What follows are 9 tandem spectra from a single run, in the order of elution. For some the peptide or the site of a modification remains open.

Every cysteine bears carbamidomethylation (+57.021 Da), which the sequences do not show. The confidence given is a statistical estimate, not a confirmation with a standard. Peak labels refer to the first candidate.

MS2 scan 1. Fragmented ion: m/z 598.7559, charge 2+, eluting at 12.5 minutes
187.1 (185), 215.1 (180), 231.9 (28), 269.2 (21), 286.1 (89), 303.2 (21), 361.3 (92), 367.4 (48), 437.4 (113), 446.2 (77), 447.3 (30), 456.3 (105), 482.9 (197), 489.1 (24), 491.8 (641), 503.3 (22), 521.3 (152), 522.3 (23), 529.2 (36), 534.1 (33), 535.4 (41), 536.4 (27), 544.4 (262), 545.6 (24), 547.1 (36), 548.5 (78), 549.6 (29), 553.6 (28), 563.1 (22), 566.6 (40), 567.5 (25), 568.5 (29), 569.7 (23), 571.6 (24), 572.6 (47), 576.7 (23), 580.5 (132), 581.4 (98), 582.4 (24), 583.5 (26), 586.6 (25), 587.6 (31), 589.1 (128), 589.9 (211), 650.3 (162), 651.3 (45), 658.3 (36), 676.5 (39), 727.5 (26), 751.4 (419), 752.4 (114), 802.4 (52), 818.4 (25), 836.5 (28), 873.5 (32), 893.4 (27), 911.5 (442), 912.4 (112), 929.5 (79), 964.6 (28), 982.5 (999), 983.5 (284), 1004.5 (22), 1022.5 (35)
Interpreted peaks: 361.3: y3, 521.3: y4, 650.3: y5, 751.4: y6, 911.5: y7, 456.3: y7²⁺, 982.5: y8, 491.8: y8²⁺, 215.1: b2, 676.5: b6, 836.5: b7, 1022.5: b9, 503.3: y4-H2O, 482.9: y8-H2O²⁺, 658.3: b6-H2O, 818.4: b7-H2O, 1004.5: b9-H2O, 187.1: a2, 286.1: b3 or y2-H2O, 589.9: precursor-H2O²⁺, 522.3: y4+i, 651.3: y5+i, 752.4: y6+i, 912.4: y7+i, 983.5: y8+i
Suggested sequence: TLACTECGER (99%)
Calculated monoisotopic mass: 1195.4962 Da
Order not fixed by the main ion series: T1-L2, G8-E9

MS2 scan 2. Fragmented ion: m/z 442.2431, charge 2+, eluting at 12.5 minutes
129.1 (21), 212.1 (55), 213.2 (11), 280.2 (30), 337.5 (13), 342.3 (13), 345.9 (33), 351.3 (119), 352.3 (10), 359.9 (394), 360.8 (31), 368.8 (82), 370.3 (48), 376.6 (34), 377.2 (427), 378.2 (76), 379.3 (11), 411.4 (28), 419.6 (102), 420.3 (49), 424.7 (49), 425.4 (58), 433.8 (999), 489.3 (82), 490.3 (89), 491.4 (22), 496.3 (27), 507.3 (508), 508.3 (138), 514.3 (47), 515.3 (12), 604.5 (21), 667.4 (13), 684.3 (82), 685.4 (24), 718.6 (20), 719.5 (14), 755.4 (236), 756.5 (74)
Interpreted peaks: 280.2: y2, 377.2: y3, 514.3: y4, 684.3: y6, 755.4: y7, 370.3: b4, 507.3: b5, 604.5: b6, 359.9: b7²⁺, 496.3: y4-H2O, 489.3: b5-H2O, 490.3: b5-NH3, 491.4: b5-NH3+i, 508.3: b5+i, 515.3: y4+i, 685.4: y6+i, 756.5: y7+i
Suggested sequence: KAGIHPNF (99%)
Calculated monoisotopic mass: 882.4712 Da
Order not fixed by the main ion series: G3-I4

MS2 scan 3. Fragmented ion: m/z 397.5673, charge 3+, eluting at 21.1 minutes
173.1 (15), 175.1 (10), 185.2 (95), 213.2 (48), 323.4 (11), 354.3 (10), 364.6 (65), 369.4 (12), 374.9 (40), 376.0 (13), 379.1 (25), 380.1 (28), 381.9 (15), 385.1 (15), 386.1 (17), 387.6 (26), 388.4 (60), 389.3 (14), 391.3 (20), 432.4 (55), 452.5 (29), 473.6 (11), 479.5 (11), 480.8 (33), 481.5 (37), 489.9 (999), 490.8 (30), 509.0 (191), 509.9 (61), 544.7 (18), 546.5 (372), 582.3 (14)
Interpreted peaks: 374.9: y6²⁺, 432.4: y7²⁺, 489.9: y8²⁺, 546.5: y9²⁺, 213.2: b2, 388.4: b7²⁺, 509.0: b9²⁺, 185.2: a2
Suggested sequence: VLN(+0.98)DKFGIKR (95%)
Calculated monoisotopic mass: 1189.6819 Da
Order not fixed by the main ion series: K5-G7, I8-K9

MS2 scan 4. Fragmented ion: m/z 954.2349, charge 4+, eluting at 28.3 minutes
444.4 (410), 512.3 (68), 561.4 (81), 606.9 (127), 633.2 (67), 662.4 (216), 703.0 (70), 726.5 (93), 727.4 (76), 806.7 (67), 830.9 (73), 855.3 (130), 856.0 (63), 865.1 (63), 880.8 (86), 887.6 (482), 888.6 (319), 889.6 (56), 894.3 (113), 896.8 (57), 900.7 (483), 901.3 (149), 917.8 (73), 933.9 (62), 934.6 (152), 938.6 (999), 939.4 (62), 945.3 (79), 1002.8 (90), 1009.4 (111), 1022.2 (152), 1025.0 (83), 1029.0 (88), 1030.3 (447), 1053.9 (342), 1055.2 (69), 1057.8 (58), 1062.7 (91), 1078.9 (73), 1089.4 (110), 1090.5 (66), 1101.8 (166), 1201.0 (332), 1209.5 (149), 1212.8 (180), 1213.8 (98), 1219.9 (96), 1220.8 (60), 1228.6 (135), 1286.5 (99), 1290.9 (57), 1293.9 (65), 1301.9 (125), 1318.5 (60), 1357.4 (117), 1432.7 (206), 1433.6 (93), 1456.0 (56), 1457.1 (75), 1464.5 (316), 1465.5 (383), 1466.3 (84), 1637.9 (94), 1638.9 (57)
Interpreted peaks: 561.4: y5, 662.4: y6, 887.6: y8, 444.4: y8²⁺, 1002.8: y9, 1212.8: y11, 606.9: y11²⁺, 1053.9: y19²⁺, 703.0: y19³⁺, 1089.4: y20²⁺, 726.5: y20³⁺, 1318.5: y24²⁺, 1030.3: y29³⁺, 1637.9: b16, 855.3: b17²⁺, 1228.6: b24²⁺, 1301.9: b25²⁺, 900.7: b26³⁺, 938.6: b27³⁺, 1464.5: b28²⁺, 934.6: b9-H2O, 888.6: y8+i, 1213.8: y11+i, 1638.9: b16+i
Suggested sequence: SKPTQANPQGGISNQEAPIHVSNVM(+15.99)PLDPKTGEVTR (90%)
Calculated monoisotopic mass: 3812.9115 Da
Order not fixed by the main ion series: S1-N7, P8-I12, S13-E16, P18-V24, P29-K30, G32-R36

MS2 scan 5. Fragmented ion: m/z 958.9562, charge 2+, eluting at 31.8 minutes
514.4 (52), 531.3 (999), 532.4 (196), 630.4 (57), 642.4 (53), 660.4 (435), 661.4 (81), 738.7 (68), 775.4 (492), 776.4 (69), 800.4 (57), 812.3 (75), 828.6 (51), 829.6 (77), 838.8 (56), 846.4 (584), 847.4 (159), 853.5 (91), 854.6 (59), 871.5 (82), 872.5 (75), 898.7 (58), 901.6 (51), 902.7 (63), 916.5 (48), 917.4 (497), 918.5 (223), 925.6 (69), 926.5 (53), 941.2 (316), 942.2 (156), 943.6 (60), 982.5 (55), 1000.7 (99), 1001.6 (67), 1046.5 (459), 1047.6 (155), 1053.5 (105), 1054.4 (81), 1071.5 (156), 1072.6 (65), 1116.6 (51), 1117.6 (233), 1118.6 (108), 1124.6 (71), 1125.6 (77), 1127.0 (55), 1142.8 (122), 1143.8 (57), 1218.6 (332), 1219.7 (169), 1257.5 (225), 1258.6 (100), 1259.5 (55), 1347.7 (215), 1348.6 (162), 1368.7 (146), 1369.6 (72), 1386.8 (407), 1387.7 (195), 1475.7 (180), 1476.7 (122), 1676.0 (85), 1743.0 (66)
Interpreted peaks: 531.3: y4, 660.4: y5, 775.4: y6, 846.4: y7, 917.4: y8, 1046.5: y9, 1117.6: y10, 1218.6: y11, 1347.7: y12, 1475.7: y13, 1676.0: y15, 800.4: b7, 871.5: b8, 1071.5: b10, 1257.5: b12, 1386.8: b13, 1743.0: b16, 514.4: y4-NH3, 642.4: y5-H2O, 853.5: b8-H2O, 982.5: b9-H2O, 1053.5: b10-H2O, 1124.6: b11-H2O, 1125.6: b11-NH3, 1368.7: b13-H2O, 532.4: y4+i, 661.4: y5+i, 776.4: y6+i, 847.4: y7+i, 918.5: y8+i, 1047.6: y9+i, 1054.4: b10-H2O+i, 1072.6: b10+i, 1118.6: y10+i, 1219.7: y11+i, 1258.6: b12+i, 1348.6: y12+i, 1387.7: b13+i, 1476.7: y13+i
Suggested sequence: LQSLQETAEAAN(+0.98)EPMQR (99%)
Calculated monoisotopic mass: 1915.8946 Da
Order not fixed by the main ion series: L1-Q2, S3-L4, P14-Q16

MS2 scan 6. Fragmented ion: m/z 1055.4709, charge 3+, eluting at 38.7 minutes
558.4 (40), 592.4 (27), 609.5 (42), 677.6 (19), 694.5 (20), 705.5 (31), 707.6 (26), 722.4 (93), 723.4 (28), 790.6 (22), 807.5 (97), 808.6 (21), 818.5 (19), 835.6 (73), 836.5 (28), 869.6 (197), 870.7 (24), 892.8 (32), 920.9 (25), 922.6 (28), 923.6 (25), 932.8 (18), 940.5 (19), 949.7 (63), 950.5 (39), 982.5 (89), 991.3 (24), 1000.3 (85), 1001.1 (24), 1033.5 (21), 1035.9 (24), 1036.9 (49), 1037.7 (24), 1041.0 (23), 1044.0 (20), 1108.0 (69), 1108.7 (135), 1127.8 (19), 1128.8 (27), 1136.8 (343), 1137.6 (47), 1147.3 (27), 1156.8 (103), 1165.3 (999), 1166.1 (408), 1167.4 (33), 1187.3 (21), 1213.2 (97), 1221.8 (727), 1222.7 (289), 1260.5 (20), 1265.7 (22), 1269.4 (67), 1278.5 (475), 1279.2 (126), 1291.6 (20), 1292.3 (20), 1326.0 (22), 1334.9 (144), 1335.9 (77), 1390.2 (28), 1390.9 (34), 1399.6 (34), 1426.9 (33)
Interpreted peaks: 807.5: y7, 922.6: y8, 1265.7: y12, 1000.3: y18²⁺, 1108.7: y20²⁺, 1136.8: y21²⁺, 1165.3: y22²⁺, 1221.8: y23²⁺, 1278.5: y24²⁺, 982.5: y27³⁺, 609.5: b5, 722.4: b6, 835.6: b7, 892.8: b8, 949.7: b9, 1426.9: b13, 1156.8: y22-H2O²⁺, 1213.2: y23-H2O²⁺, 592.4: b5-NH3, 705.5: b6-NH3, 1334.9: y25²⁺ or b25²⁺, 723.4: b6+i, 808.6: y7+i, 836.5: b7+i
Suggested sequence: GYFQLILGGSETCPSCQ(+0.98)GTGKDSHSFSSR (45%); else GYFQ(+0.98)LILGGSETCPSCQGTGKDSHSFSSR (5%)
Positional isomers that this scan does not fully resolve.

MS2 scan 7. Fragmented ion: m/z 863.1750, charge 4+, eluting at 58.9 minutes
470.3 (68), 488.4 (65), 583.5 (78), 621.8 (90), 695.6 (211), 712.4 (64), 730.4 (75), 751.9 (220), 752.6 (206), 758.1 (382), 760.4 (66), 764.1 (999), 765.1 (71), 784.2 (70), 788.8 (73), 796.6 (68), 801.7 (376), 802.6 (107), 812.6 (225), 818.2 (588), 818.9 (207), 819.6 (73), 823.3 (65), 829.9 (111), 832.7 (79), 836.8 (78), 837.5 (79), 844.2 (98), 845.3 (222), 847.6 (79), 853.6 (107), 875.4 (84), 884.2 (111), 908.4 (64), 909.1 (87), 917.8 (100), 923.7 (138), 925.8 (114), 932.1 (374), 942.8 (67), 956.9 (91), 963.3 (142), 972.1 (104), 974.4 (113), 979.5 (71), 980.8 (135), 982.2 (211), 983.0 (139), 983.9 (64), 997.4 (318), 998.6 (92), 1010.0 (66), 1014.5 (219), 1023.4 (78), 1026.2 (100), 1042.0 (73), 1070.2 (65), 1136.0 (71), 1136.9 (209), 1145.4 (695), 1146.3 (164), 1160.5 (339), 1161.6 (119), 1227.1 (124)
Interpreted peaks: 621.8: y11²⁺, 695.6: y12²⁺, 801.7: y14²⁺, 875.4: y15²⁺, 925.8: y16²⁺, 764.1: y20³⁺, 1227.1: y21²⁺, 884.2: b7, 997.4: b8, 1160.5: b9, 979.5: b8-H2O, 1145.4: y10 or y20²⁺, 998.6: b8+i, 1161.6: b9+i
Suggested sequence: IEESDM(+15.99)YLYPDLN(+0.98)TFVIFPWTAEKGKVAR (85%)
Calculated monoisotopic mass: 3448.6901 Da
Order not fixed by the main ion series: I1-Y7, P10-N13, V16-I17, P19-R29

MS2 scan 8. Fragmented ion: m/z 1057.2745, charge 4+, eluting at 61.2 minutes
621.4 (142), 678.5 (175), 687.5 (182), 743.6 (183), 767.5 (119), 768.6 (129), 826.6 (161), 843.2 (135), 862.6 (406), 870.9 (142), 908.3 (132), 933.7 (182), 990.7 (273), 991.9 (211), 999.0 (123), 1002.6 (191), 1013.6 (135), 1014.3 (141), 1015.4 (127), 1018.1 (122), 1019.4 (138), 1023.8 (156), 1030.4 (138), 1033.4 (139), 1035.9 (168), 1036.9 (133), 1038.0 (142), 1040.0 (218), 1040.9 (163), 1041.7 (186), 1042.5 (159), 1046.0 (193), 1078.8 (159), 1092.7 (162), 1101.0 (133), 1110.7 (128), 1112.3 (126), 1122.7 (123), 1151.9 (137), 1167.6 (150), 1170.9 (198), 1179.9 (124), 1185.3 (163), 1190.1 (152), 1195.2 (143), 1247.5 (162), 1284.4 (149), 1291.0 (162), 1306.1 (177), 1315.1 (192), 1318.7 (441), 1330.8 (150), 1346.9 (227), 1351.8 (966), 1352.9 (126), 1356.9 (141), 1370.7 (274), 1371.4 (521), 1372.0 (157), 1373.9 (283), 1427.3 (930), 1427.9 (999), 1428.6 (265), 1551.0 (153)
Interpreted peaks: 862.6: y8, 933.7: y9, 990.7: y10, 1373.9: y14, 1078.8: b9, 1427.3: b24²⁺, 1318.7: b36³⁺, 1351.8: b37³⁺, 1018.1: b17²⁺ or y28³⁺
Suggested sequence: RMN(+0.98)IFEASQPNFLEQLDLSKYTLLPNTAGASTAEEAVR (20%); else RMNIFEASQ(+0.98)PNFLEQLDLSKYTLLPNTAGASTAEEAVR (20%); else RMNIFEASQPN(+0.98)FLEQLDLSKYTLLPNTAGASTAEEAVR (10%); else RMNIFEASQPNFLEQ(+0.98)LDLSKYTLLPNTAGASTAEEAVR (10%)
Positional isomers that this scan does not fully resolve.

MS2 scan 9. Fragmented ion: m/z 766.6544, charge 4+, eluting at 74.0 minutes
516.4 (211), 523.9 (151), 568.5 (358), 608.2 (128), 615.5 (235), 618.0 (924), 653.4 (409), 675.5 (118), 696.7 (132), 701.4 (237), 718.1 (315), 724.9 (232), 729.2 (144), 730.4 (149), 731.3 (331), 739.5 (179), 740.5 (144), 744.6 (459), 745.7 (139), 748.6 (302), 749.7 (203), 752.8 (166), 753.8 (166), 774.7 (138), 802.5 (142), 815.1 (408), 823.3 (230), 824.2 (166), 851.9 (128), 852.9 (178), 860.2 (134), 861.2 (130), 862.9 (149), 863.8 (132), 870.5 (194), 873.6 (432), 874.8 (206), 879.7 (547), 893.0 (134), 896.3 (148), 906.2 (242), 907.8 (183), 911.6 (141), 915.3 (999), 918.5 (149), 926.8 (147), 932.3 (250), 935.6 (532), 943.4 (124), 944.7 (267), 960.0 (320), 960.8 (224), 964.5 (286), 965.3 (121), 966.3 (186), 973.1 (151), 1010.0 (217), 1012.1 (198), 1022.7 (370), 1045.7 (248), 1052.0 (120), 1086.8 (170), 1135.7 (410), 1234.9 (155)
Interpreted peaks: 516.4: y5, 615.5: y6, 744.6: y7, 873.6: y8, 944.7: y9, 1045.7: y10, 815.1: y15²⁺, 879.7: y16²⁺, 915.3: y17²⁺, 1022.7: b10, 1135.7: b11, 1234.9: b12, 718.1: b14²⁺, 774.7: b15²⁺, 960.0: b18²⁺, 745.7: y7+i, 874.8: y8+i
Suggested sequence: VPTPNVSLVDLVAELNQEVTAEEVNAALK with an M+1 precursor (55%); else VPTPNVSLVDLVAELN(+0.98)QEVTAEEVNAALK (20%); else VPTPNVSLVDLVAELNQ(+0.98)EVTAEEVNAALK (10%)

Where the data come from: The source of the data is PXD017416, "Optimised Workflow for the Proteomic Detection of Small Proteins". In terms of species, the sample is from Bacillus subtilis subsp. subtilis str. 168. Experimental condition: strain: 168 trp+; material: cells (intracellular proteins); extract: Arg-C digest; method: LTQ Orbitrap Elite, CID. Precursor fragmentation: CID. The fragment scans are low resolution (about ±0.5 m/z).